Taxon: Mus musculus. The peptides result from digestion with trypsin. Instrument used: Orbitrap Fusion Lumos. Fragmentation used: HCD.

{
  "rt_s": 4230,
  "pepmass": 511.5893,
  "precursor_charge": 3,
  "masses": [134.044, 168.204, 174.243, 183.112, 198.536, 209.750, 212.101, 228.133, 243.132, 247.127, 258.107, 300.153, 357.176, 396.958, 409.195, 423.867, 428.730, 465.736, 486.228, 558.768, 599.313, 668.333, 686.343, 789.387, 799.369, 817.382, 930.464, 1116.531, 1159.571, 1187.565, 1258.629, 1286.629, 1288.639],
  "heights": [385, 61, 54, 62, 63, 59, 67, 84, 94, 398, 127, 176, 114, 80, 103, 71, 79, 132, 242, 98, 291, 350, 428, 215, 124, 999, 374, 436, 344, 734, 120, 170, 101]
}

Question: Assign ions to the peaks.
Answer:
134.04	y1 +D
247.13	y2 +L
486.23	b4
599.31	b5 +I
686.34	b6 +S
817.38	b7 +M
409.20	b7²⁺
930.46	b8 +L
465.74	b8²⁺
1116.53	b10 +EG
558.77	b10²⁺
1187.57	b11 +A
1286.63	b12 +V
668.33	b6-H2O
799.37	b7-H2O
789.39	a7
1159.57	a11
228.13	GAV internal
243.13	EI internal
258.11	EGA internal
300.15	LEG internal
357.18	EGAV internal

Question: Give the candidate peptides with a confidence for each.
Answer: ERAEISMLEGAVLD
Confidence: very strong

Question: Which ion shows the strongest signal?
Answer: The signal at m/z 817.382 corresponds to b7, namely the first 7 residues (ERAEISM), charge 1+.

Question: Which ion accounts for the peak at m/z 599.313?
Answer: The peak at m/z 599.313 belongs to b5, i.e. the first 5 residues (ERAEI), charge 1+.

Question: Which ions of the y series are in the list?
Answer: y1 and y2.

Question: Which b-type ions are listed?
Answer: b4, b5, b6, b7, b8, b10, b11 and b12.